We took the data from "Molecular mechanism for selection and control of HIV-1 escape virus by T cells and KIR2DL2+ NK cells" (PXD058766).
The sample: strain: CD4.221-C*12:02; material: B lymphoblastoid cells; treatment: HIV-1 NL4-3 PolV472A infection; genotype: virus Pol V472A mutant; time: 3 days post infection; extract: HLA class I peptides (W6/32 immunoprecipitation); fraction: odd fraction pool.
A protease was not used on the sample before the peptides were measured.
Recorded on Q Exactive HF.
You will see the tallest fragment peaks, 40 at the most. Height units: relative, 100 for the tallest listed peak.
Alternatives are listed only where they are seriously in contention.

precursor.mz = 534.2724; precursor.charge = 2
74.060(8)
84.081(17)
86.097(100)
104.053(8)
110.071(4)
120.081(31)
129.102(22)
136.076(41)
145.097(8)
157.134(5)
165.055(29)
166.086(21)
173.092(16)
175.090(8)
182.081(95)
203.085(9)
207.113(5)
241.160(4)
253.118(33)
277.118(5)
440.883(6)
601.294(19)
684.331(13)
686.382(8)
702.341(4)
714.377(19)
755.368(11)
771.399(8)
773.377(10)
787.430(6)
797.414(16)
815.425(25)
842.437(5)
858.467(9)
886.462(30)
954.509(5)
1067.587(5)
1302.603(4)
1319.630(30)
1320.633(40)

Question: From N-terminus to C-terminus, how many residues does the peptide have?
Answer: Its length is 9 residues.

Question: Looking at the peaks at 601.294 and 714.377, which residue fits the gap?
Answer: The spacing comes out at 113.083. That corresponds to leucine or isoleucine (L/I), residue mass 113.084.

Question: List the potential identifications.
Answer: ISRDEITAY (99%)

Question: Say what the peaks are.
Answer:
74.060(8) imm(T)
84.081(17) none
86.097(100) imm(L/I)
104.053(8) none
110.071(4) none
120.081(31) none
129.102(22) none
136.076(41) imm(Y)
145.097(8) internal-TA-CO
157.134(5) none
165.055(29) none
166.086(21) none
173.092(16) internal-TA
175.090(8) none
182.081(95) y1
203.085(9) none
207.113(5) none
241.160(4) none
253.118(33) y2
277.118(5) none
440.883(6) none
601.294(19) b5
684.331(13) none
686.382(8) a6
702.341(4) none
714.377(19) b6
755.368(11) none
771.399(8) none
773.377(10) none
787.430(6) a7
797.414(16) b7-H2O
815.425(25) b7
842.437(5) none
858.467(9) a8
886.462(30) b8
954.509(5) none
1067.587(5) none
1302.603(4) none
1319.630(30) none
1320.633(40) none